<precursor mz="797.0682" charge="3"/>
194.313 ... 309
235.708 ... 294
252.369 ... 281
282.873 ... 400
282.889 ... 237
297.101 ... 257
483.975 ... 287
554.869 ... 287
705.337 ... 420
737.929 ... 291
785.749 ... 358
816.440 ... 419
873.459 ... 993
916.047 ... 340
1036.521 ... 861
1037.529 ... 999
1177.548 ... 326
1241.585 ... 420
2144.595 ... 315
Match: VPMKPSIEDQDIYGPNTVMVR [60%]
Precursor neutral mass: 2388.183 Da
Interpreted peaks:
816.44,y(7)
873.46,y(8)
1036.52,y(9)
1037.53,y(9) 13C

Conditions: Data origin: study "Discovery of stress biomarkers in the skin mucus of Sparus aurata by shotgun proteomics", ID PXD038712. The sample under study is from Sparus aurata. Sample details: material: skin mucus; treatment: hypoxia. The digest was prepared with trypsin. Measurements were performed with Q Exactive as the instrument.